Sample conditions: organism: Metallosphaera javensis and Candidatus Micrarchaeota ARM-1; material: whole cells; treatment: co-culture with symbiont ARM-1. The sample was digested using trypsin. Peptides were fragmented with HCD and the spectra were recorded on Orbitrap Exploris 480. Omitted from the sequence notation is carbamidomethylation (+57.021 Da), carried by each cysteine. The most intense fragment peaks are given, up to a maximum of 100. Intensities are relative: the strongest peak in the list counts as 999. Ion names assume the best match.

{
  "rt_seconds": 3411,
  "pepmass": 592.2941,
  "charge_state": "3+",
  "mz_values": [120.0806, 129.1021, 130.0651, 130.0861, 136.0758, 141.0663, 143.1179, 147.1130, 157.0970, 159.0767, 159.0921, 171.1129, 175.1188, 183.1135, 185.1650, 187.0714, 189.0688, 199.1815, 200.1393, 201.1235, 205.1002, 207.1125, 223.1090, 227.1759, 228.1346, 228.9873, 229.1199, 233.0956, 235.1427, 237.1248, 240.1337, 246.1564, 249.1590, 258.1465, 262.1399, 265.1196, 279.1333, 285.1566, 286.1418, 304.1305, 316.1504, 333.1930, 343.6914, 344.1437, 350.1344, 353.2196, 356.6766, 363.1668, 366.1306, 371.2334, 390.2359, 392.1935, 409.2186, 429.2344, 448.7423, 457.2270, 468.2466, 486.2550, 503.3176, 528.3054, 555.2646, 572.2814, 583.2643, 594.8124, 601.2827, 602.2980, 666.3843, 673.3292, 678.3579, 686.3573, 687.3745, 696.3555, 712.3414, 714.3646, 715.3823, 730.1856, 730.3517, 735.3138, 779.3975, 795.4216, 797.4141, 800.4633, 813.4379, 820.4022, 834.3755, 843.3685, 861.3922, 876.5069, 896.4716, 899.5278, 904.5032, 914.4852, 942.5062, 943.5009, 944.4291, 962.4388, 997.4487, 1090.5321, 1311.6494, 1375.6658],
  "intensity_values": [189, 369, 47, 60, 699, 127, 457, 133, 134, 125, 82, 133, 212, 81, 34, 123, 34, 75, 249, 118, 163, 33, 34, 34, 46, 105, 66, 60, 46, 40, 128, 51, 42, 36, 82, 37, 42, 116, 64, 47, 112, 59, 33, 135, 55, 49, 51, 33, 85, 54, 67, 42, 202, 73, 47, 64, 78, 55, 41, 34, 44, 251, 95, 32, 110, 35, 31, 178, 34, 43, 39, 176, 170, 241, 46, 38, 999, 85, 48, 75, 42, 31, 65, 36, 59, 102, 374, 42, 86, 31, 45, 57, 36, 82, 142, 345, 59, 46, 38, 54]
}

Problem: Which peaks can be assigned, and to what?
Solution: 136.0758: imm(Y), 141.0663: int(GT-H2O), 159.0767: int(GT), 175.1188: y(1), 183.1135: int(VT-H2O), 189.0688: int(MG), 201.1235: int(VT), 205.1002: int(TM-CO), 229.1199: int(LD), 233.0956: int(TM), 237.1248: int(TY-CO), 240.1337: b(2)-H2O, 246.1564: y(2), 258.1465: b(2), 265.1196: int(TY), 344.1437: int(LDD), 353.2196: b(3)-H2O, 356.6766: y(6)-H2O++, 371.2334: b(3), 392.1935: y(3)-NH3, 409.2186: y(3), 429.2344: int(DLVT), 448.7423: b(8)-H2O++, 457.2270: int(LDDL), 468.2466: b(4)-H2O, 486.2550: b(4), 572.2814: y(4), 601.2827: b(5), 602.2980: b(11)++, 673.3292: y(5), 696.3555: b(6)-H2O, 712.3414: y(6)-H2O, 714.3646: b(6), 730.3517: y(6), 795.4216: b(7)-H2O, 813.4379: b(7), 861.3922: y(7), 896.4716: b(8)-H2O, 914.4852: b(8), 944.4291: y(8)-H2O, 962.4388: y(8)

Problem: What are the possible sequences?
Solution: EKLDDLVTMGTYYAR [0.99]

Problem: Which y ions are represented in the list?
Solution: y1, y2, y3, y4, y5, y6, y7 and y8.

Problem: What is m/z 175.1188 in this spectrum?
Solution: The peak at m/z 175.1188 is y(1): the last residue (R), charge 1+.

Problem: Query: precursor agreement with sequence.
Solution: Compared with the calculated m/z (592.2942), the error amounts to -0.1 ppm.

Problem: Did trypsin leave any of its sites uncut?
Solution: n = 1; after K2.